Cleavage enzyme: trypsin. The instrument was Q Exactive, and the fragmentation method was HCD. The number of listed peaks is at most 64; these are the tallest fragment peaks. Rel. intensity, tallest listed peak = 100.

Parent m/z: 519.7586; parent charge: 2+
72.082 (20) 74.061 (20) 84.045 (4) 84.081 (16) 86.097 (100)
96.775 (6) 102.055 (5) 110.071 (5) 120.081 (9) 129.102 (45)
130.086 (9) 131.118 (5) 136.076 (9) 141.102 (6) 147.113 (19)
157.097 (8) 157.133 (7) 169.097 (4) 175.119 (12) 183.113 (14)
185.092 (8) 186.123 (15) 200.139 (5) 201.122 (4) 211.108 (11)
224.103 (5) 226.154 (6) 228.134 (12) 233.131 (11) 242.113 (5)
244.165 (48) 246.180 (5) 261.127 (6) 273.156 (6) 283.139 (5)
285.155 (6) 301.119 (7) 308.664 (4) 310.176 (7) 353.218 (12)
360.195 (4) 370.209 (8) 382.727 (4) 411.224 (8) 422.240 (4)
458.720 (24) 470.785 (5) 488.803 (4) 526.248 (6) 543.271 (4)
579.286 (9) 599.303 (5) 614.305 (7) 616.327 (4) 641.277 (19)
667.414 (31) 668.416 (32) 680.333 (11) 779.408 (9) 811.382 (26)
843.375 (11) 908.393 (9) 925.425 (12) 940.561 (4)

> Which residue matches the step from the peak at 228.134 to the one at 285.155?
The separation is 57.021, consistent with glycine (G) at residue mass 57.021.

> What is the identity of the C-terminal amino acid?
Lysine [K].

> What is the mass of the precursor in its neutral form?
1037.503 Da, found by subtracting 1.00728 from the m/z and multiplying the difference by 2.

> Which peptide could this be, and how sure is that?
LNGLDDTYK, firm, 99%

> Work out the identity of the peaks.
imm(T): 74.061
imm(K-NH3): 84.081
imm(L/I): 86.097
y1-H2O: 129.102
y1-NH3: 130.086
imm(Y): 136.076
y1: 147.113
a2: 200.139
b2-NH3: 211.108
b2: 228.134
b3: 285.155
y2: 310.176
y3: 411.224
y4: 526.248
y5: 641.277
y7: 811.382
y8-NH3: 908.393
y8: 925.425

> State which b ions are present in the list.
b2 and b3.

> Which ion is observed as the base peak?
For m/z 86.097, the assignment is imm(L/I): the immonium ion of leucine or isoleucine.